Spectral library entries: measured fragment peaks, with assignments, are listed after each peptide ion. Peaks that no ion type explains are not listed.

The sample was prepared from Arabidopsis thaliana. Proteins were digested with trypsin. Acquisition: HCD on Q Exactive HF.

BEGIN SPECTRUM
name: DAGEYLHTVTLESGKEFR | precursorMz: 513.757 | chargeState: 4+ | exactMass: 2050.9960
(102.055,10.3) imm(E); (110.072,54.8) imm(H); (120.081,12.7) imm(F);
(136.076,40.6) imm(Y); (159.076,100.0) a2; (175.119,16.6) y1;
(187.071,37.0) b2; (322.187,19.4) y2; (350.134,13.0) int GEY;
(362.193,20.7) y6^2; (451.229,12.8) y3; (468.580,9.5) y12^3;
(533.780,11.3) y9^2; (560.632,9.8) y14^3; (622.651,20.0) y16^3;
(633.841,16.7) y11^2; (636.347,10.6) y5; (693.362,16.2) y12-H2O^2;
(702.366,23.7) y12^2; (723.377,25.2) y6; (852.418,15.0) y7
END SPECTRUM
Match confidence: near certain

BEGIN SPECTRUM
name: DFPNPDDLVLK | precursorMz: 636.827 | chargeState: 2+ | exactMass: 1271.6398
(120.081,32.4) imm(F); (129.102,23.0) y1-H2O; (130.087,6.7) y1-NH3;
(147.113,14.2) y1; (184.108,14.8) int PN-CO; (212.103,90.3) int PN;
(235.108,71.3) a2; (245.128,5.2) int FP; (260.197,11.3) y2;
(263.103,11.8) b2; (400.234,5.4) y7^2; (472.344,4.4) y4;
(505.780,49.4) y9^2; (540.266,5.6) int PDDLV; (653.356,4.4) int PDDLVL;
(799.457,100.0) y7; (913.503,16.6) y8; (1010.556,38.7) y9
END SPECTRUM
Match confidence: near certain

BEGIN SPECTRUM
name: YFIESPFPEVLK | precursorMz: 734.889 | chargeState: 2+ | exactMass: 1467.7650
(120.081,32.1) imm(F); (129.102,6.3) y1-H2O; (136.076,49.4) imm(Y);
(147.113,7.3) y1; (215.139,9.2) int IE-CO; (233.166,10.3) int FI-CO;
(243.134,20.3) int IE; (260.196,3.3) y2; (261.160,6.6) int FI;
(283.144,100.0) a2; (311.139,99.7) b2; (326.172,13.7) int PEV;
(330.166,10.2) int IES; (390.201,3.3) int FIE; (415.246,3.3) y7^2;
(424.222,11.5) b3; (439.255,3.2) int PEVL; (553.266,5.4) b4;
(585.361,35.6) y5; (732.429,3.4) y6; (829.482,55.7) y7;
(898.511,2.7) y8-H2O; (916.516,45.8) y8; (1027.549,12.6) y9-H2O;
(1045.559,43.2) y9; (1158.641,37.5) y10
END SPECTRUM
Match confidence: near certain

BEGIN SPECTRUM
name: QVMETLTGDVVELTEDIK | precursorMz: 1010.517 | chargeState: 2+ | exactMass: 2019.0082
(104.053,15.6) imm(M); (129.102,13.0) y1-H2O; (147.113,25.3) y1;
(200.139,92.1) a2; (210.123,13.4) b2-H2O; (228.134,100.0) b2;
(260.196,28.3) y2; (261.090,33.1) int ME; (342.149,28.8) b3-NH3;
(344.126,10.5) int MET-H2O; (359.174,33.7) b3; (362.139,13.7) int MET;
(470.210,15.0) b4-H2O; (488.218,15.8) b4; (504.265,15.1) y4;
(571.254,10.8) b5-H2O; (572.235,14.5) b5-NH3; (589.259,13.6) b5;
(605.313,35.3) y5; (684.329,10.3) b6-H2O; (718.403,13.0) y6;
(847.430,43.4) y7; (946.512,25.3) y8; (1001.496,32.9) precursor-H2O^2;
(1045.564,11.2) y9; (1217.624,69.0) y11; (1318.675,97.7) y12;
(1431.729,34.5) y13; (1532.799,39.7) y14; (1661.864,10.5) y15;
(1792.873,10.1) y16
END SPECTRUM
Match confidence: near certain